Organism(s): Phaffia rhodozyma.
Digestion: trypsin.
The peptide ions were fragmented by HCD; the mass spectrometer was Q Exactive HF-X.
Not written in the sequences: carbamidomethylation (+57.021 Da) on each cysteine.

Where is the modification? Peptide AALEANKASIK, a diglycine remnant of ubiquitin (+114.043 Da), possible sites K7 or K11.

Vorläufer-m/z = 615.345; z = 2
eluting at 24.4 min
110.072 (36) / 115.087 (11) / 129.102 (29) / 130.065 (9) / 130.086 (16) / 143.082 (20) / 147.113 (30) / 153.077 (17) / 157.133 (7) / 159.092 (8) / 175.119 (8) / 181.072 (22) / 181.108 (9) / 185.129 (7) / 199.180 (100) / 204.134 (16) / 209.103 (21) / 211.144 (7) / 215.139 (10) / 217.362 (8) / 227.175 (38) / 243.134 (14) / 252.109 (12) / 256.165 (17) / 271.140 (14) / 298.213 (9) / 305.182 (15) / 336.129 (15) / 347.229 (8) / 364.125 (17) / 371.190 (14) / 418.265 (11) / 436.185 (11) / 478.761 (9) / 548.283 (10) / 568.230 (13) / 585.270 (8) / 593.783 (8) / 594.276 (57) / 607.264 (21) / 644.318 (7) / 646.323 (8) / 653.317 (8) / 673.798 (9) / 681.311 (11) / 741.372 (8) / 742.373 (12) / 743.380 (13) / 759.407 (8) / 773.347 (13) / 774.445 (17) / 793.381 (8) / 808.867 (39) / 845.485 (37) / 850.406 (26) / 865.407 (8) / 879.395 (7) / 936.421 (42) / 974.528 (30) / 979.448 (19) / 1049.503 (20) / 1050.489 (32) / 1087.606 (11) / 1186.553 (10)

Placement on K7 fits y1 at 147.113, y3 at 347.229 and y4 at 418.265; placement on K11 does not. The peptide is AALEANK[GG]ASIK; the site is K7.

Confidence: 99%
Peak annotations:
115.087: a2
129.102: y1-H2O
130.086: y1-NH3
143.082: b2
147.113: y1
256.165: b3
347.229: y3
418.265: y4
478.761: y8-H2O²⁺
774.445: y6
845.485: y7
974.528: y8
1087.606: y9